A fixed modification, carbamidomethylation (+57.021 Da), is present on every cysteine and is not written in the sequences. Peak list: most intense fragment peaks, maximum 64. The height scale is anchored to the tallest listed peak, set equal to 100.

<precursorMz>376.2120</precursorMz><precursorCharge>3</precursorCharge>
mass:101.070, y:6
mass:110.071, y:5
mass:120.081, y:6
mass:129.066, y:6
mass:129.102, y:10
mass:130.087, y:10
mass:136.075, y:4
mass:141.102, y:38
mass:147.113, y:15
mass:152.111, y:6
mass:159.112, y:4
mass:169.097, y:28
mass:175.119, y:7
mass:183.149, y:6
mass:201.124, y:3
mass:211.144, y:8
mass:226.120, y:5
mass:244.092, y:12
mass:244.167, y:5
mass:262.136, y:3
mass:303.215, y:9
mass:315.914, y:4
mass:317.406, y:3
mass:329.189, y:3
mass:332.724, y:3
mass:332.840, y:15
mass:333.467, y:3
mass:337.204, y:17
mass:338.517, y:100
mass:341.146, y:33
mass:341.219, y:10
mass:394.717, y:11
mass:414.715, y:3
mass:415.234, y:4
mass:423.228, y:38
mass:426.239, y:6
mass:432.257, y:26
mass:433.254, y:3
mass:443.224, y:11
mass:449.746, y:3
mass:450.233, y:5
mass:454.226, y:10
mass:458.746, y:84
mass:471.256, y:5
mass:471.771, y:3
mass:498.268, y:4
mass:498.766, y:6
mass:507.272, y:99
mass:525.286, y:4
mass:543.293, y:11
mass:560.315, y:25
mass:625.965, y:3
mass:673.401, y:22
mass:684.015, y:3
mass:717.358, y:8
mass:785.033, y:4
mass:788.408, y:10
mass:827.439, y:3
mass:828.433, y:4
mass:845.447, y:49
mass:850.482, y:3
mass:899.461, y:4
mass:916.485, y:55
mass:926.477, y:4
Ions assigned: 147.113: y1+ +K, 303.215: y2+ +R, 152.111: y2++, 432.257: y3+ +E, 560.315: y4+ +Q, 673.401: y5+ +L, 337.204: y5++, 394.717: y6++ +D, 845.447: y7+ +G, 423.228: y7++, 916.485: y8+ +A, 458.746: y8++, 507.272: y9++ +P, 338.517: y9+++, 211.144: b2+ +LP, 454.226: b5+ +AGD, 129.102: y1-H2O+, 130.087: y1-NH3+, 415.234: y3-NH3+, 543.293: y4-NH3+, 827.439: y7-H2O+, 414.715: y7-NH3++, 899.461: y8-NH3+, 450.233: y8-NH3++, 498.268: y9-H2O++, 183.149: a2+, 129.066: int AG, 141.102: int PA-CO, 169.097: int PA, 226.120: int PAG, 244.092: int AGD, 341.146: int PAGD, 101.070: imm. Q
Suggested sequence: LPAGDLQERK
Confidence: almost certain
PTMs: none; Chemical formula: C48H83N15O16; Cleavages seen: 9 of 9; Protein match: Syntaxin-10 (STX10, O60499); Species: Homo sapiens; Neutral mass: 1125.614 Da; Residues the ladder does not order: none

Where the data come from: The biological material was derived from Homo sapiens. Peptides were generated by digestion with trypsin. Dissociation method: HCD.